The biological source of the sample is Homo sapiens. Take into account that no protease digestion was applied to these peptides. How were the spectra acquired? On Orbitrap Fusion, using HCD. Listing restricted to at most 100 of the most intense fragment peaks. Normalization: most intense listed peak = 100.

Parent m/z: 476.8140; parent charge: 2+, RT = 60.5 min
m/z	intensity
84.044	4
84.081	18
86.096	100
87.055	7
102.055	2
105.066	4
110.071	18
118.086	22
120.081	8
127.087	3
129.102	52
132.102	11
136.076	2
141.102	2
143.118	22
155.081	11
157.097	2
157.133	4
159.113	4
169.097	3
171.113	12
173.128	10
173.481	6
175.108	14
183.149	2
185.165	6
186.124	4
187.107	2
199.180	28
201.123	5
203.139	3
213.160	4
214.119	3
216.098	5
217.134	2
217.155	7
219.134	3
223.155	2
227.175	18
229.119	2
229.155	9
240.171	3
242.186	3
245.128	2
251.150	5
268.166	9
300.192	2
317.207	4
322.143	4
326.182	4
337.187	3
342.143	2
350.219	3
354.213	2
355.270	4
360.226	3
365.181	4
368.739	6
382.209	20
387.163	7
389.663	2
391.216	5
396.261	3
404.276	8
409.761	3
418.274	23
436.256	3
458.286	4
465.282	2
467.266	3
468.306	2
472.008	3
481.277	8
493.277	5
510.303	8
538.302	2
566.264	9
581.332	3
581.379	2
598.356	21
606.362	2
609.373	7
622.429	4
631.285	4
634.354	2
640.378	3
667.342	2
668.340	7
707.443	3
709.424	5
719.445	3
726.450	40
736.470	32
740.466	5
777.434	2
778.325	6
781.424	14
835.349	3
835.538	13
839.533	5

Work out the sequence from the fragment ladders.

In neutral form, the 2+ precursor at m/z 476.8140 has a mass of 951.613 Da.

The y ions, taken from the C-terminus, build up from water plus a proton (19.018):
y1 118.086: +99.068 = V
y2 217.155: +99.069 = V
y? 598.356: +381.201 = an unassigned stretch
y? 726.450: +128.094 = K
y? 839.533: +113.083 = L/I
Step from the final y ion to the whole peptide (MH+): 113.09 = L/I

The b-ion series, read from the N-terminus, with a start of 1.007 (one proton):
b2 227.175: +226.168 = possibly L/I + L/I
b3 355.270: +128.095 = K
b? 622.429: +267.159 = an unassigned stretch
b? 736.470: +114.041 = N
b? 835.538: +99.068 = V
Final b -> MH+ less water: 99.07 = V

That gives LLK(267.159 Da)NVV; these steps do not settle the rest. L = Leu or Ile.

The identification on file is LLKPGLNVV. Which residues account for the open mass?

The gap of 267.159 is PGL, calculated 267.158.
Calculated mass 951.612 Da; observed 951.613 Da.

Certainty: 99%
Peak labels:
- 118.09: y1
- 217.16: y2
- 598.36: y6
- 726.45: y7
- 839.53: y8
- 227.18: b2
- 355.27: b3
- 622.43: b6
- 736.47: b7
- 368.74: b7^2
- 835.54: b8
- 418.27: b8^2
- 581.33: y6-NH3
- 709.42: y7-NH3
- 719.45: b7-NH3
- 360.23: b7-NH3^2
- 409.76: b8-NH3^2
- 199.18: a2
- 127.09: int(PG-CO)
- 143.12: int(GL-CO)
- 155.08: int(PG)
- 171.11: int(GL)
- 186.12: int(NV-CO)
- 214.12: int(NV)
- 242.19: int(LK)
- 268.17: int(PGL)
- 382.21: int(PGLN)
- 396.26: int(LKPG)
- 481.28: int(PGLNV)
- 84.08: K-NH3 immonium
- 86.10: L/I immonium
- 87.06: N immonium